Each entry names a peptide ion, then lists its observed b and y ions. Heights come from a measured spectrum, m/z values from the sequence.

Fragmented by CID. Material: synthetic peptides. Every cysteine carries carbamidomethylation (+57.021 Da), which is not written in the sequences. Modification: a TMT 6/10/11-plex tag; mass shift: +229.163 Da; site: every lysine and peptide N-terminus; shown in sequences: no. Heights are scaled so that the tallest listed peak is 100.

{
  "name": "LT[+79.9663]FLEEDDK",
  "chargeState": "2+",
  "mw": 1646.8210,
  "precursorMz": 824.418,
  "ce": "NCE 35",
  "mz": [343.254, 376.276, 432.711, 489.253, 491.303, 524.268, 562.787, 606.330, 653.294, 671.337, 735.372, 784.421, 864.415, 913.463, 977.499, 1042.506, 1124.567, 1157.533, 1272.560, 1305.581],
  "relInt": [16, 65, 2, 3, 36, 13, 3, 13, 8, 9, 22, 100, 19, 12, 28, 8, 81, 19, 23, 8],
  "assignment": ["b1", "y1", "y5++", "y6++", "y2", "b2", "y7++", "y3", "y8++", "b3", "y4", "b4", "y5", "b5", "y6", "b6", "y7", "b7", "b8", "y8"]
}

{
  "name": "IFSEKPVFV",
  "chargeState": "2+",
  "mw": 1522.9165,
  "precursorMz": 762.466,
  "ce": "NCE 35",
  "mz": [265.155, 343.254, 461.276, 474.292, 490.323, 532.331, 577.355, 580.858, 630.392, 703.926, 706.397, 818.534, 947.576, 1034.608, 1063.655, 1181.677],
  "relInt": [2, 20, 4, 1, 11, 64, 7, 10, 73, 100, 25, 22, 6, 18, 19, 39],
  "assignment": ["y2", "b1", "y4", "y6++", "b2", "b5++", "b3", "b6++", "b7++", "b8++", "b4", "y5", "y6", "y7", "b5", "y8"]
}

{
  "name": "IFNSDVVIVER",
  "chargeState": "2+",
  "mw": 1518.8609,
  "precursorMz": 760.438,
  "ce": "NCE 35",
  "mz": [304.162, 343.254, 403.230, 458.759, 490.323, 515.780, 516.314, 589.314, 604.366, 615.382, 691.398, 714.451, 806.425, 905.493, 916.510, 1004.561, 1030.553, 1117.646, 1177.621, 1216.714, 1345.756],
  "relInt": [9, 9, 18, 93, 5, 11, 25, 7, 14, 30, 9, 25, 36, 66, 32, 100, 5, 55, 30, 25, 59],
  "assignment": ["y2", "b1", "y3", "y8++", "b2", "y9++", "y4", "y10++", "b3", "y5", "b4", "y6", "b5", "b6", "y8", "b7", "y9", "b8", "y10", "b9", "b10"]
}